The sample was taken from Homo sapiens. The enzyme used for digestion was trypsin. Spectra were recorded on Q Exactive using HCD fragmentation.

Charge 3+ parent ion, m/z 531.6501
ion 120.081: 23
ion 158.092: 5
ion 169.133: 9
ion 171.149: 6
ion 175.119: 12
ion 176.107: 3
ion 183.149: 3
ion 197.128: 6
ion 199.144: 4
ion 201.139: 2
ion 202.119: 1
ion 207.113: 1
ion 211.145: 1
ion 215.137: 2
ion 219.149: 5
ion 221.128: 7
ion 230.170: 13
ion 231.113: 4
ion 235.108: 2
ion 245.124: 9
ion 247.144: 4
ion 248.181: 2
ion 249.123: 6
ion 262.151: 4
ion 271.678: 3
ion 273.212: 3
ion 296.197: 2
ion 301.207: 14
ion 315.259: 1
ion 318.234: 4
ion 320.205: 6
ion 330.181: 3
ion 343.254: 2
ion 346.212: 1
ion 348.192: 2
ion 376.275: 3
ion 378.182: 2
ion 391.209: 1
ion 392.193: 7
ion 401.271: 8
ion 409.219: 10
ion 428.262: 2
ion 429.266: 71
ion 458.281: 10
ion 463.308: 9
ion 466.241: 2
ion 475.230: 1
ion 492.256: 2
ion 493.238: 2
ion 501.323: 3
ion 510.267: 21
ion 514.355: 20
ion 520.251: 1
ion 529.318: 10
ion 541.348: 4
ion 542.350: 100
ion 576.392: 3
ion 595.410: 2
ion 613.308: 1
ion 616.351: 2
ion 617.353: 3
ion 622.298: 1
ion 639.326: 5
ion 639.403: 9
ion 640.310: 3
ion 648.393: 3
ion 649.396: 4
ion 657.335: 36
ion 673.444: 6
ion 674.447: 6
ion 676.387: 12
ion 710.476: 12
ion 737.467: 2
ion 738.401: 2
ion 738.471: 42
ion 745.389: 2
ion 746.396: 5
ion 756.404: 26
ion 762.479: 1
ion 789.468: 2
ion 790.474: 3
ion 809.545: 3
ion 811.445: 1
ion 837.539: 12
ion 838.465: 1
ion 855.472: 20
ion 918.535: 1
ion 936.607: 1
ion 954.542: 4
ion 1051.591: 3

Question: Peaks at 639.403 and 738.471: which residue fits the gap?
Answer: Delta = 99.068; match: valine (V) (residue mass 99.068).

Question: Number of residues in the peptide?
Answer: The peptide has 12 residues.

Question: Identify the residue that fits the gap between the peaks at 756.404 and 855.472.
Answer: Between the peaks lies a gap of 99.068, matching valine (V), for which the residue mass is 99.068.

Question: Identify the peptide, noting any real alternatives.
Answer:
1) (tmt)-AQLPVVVFTFSR (secure)

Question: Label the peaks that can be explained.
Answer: y1 175.119, y2 262.151, y3 409.219, y4 510.267, y5 657.335, y6 756.404, y7 855.472, y8 954.542, y9 1051.591, b1 301.207, b2 429.266, b3 542.350, b4 639.403, b5 738.471, b6 837.539, b7 936.607, y1-NH3 158.092, y2-NH3 245.124, y3-H2O 391.209, y3-NH3 392.193, y4-H2O 492.256, y4-NH3 493.238, y5-H2O 639.326, y5-NH3 640.310, a1 273.212, a2 401.271, a3 514.355, a5 710.476, a6 809.545, internal-PV-CO 169.133, internal-VV-CO 171.149, internal-LP-CO 183.149, internal-PV 197.128, internal-VV 199.144, internal-FS-CO 207.113, internal-LP 211.145, internal-VF-CO 219.149, internal-FT-CO 221.128, internal-FT-H2O 231.113, internal-FS 235.108, internal-VF 247.144, internal-FT 249.123, internal-PVV 296.197, internal-VFT-H2O 330.181, internal-VVF 346.212, internal-VFT 348.192, Imm-F 120.081, cleaved tag 230.170

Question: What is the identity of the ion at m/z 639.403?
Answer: m/z 639.403 = b4; the first 4 residues (AQLP), charge 1+.